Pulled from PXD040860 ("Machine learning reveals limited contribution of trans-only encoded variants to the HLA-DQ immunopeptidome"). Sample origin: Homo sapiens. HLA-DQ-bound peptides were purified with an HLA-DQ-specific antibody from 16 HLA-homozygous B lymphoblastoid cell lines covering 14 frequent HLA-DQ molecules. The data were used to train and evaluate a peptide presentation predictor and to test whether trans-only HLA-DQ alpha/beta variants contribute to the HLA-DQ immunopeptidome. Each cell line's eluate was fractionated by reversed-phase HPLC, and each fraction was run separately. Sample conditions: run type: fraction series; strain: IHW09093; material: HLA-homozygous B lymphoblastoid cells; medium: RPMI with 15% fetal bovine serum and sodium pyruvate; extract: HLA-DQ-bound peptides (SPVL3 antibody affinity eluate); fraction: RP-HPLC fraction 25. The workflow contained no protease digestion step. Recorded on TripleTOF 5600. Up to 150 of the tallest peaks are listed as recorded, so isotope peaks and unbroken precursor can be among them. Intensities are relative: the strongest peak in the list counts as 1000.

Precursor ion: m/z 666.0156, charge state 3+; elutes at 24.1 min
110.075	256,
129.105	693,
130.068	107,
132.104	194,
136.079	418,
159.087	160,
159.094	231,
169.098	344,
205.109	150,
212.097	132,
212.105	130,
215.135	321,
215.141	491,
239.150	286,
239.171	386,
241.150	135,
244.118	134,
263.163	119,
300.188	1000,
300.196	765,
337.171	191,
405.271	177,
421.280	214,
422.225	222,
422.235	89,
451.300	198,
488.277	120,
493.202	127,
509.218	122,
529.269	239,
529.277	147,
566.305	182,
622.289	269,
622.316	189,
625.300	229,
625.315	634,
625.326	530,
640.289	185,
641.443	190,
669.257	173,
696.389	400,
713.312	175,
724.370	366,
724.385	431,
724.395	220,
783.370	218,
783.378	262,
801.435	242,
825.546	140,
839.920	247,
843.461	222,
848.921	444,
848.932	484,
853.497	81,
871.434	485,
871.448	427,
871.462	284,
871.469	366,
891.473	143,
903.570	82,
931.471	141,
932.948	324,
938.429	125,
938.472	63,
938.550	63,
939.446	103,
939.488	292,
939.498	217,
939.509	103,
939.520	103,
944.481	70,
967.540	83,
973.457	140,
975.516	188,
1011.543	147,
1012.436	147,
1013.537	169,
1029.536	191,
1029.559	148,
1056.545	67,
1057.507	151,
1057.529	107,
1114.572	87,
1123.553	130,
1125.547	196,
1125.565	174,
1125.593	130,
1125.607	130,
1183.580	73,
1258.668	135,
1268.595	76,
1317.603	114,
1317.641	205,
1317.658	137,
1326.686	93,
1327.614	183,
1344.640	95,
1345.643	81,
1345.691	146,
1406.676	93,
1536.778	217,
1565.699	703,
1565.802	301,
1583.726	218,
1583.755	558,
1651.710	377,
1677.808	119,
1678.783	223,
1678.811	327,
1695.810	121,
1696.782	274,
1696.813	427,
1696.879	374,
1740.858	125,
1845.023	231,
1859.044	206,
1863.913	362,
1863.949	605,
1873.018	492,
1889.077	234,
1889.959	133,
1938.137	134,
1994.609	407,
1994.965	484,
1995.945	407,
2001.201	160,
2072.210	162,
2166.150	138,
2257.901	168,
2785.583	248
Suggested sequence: SPFRHVFWGSGSHTLPAL [0.90]
Monoisotopic mass: 1995.0115 Da
Mass error: +6.7 ppm
Matched intensity: 23%
Bonds covered: 8 of 17
Protein match: Transferrin receptor protein 1 (TFRC, P02786)
Neutral mass: 1995.025 Da
Peak annotations:
y1+	132.10
y3+	300.19
y10+	939.49
y11+	1125.57
b5+	625.33
b6+	724.39
b7+	871.46
b8+	1057.53
b8++	529.27
b9+	1114.57
b14+	1583.76
b15+	1696.81
b15++	848.92
b17++	932.95
b10-H2O+	1183.58
b12-H2O+	1327.61
b14-H2O++	783.37
b15-H2O+	1678.81
b15-H2O++	839.92
a6+	696.39
a7+	843.46
a8+	1029.54
imm. W	159.09